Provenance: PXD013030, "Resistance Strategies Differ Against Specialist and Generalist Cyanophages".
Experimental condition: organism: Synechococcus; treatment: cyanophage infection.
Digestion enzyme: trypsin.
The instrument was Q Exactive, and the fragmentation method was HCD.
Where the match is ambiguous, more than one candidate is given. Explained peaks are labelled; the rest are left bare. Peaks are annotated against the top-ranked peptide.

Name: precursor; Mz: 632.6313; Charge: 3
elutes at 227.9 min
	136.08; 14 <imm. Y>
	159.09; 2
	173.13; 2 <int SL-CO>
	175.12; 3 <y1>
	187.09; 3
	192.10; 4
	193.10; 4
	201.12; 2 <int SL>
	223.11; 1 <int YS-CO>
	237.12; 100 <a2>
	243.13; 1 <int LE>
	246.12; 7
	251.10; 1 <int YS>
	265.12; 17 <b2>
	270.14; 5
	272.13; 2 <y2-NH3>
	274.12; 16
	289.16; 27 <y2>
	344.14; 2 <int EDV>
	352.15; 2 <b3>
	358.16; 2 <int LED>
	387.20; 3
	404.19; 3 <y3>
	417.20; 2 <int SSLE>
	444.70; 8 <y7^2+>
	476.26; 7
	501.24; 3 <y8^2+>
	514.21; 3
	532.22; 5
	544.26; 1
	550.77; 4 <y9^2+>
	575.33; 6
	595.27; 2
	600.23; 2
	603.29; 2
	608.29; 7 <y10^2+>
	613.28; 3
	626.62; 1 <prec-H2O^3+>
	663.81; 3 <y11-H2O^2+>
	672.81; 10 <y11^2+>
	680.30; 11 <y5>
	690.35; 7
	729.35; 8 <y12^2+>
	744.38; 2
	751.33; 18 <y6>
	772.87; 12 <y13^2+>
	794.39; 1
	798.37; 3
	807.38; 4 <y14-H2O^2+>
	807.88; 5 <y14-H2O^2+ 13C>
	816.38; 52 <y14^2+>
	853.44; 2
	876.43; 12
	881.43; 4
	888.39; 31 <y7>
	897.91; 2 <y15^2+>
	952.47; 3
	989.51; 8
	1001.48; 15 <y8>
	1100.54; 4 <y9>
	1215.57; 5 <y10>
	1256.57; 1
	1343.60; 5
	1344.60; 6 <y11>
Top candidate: TYSSLEDVIHAFEDNR 0.99
Chemical formula: C82H122N22O30
Monoisotopic mass: 1894.8697 Da
Mass error: +1.2 ppm
Intensity explained: 76%
Precursor neutral mass: 1894.872 Da